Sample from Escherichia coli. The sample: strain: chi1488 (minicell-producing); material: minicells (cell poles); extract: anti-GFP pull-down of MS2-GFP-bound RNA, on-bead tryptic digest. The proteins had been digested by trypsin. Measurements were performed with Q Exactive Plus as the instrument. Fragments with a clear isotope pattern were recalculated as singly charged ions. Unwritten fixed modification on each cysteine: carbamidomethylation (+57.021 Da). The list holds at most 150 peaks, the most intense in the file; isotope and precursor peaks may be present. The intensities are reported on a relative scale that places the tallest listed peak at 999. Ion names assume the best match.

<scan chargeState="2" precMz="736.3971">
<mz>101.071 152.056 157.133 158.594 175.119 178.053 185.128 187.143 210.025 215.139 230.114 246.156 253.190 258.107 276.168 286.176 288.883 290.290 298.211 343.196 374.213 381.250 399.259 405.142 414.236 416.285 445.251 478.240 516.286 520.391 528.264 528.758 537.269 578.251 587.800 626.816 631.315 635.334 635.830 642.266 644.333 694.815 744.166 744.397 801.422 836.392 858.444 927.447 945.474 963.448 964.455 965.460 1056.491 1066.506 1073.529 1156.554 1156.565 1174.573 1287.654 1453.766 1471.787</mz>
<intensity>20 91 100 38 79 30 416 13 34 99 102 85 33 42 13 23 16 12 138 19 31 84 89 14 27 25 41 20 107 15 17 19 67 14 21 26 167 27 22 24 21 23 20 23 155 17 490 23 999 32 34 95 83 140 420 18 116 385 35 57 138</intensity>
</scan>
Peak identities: imm(Q) 101.071 | a(2) 157.133 | y(1) 175.119 | b(2) 185.128 | int. LT-28 187.143 | int. LT 215.139 | int. TQ 230.114 | y(2) 246.156 | int. DAA 258.107 | int. ALT 286.176 | b(3) 298.211 | int. LTQ 343.196 | y(3) 374.213 | b(4)-18 381.250 | b(4) 399.259 | int. ALTQ 414.236 | y(4) 445.251 | y(5) 516.286 | y(11)-18(2+) 528.264 | y(11)-17(2+) 528.758 | y(11)(2+) 537.269 | y(12)(2+) 587.800 | y(6) 631.315 | y(13)-18(2+) 635.334 | y(13)-18(2+) 13C 635.830 | y(13)(2+) 644.333 | y(7) 744.397 | y(8) 801.422 | y(9) 858.444 | y(10)-18 927.447 | y(10) 945.474 | y(11)-17 1056.491 | y(11) 1073.529 | y(12)-18 1156.565 | y(12) 1174.573 | y(13) 1287.654 | p 1471.787
ID: IALTQSGGLDAAQAR (prob. 99%)
Modifications: none | Molecular formula: C61H106N20O22 | Monoisotopic mass: 1470.7791 Da | Precursor mass error: +0.4 ppm | Cleavages seen: 13 of 14 | Order not shown by the fragments: I1-A2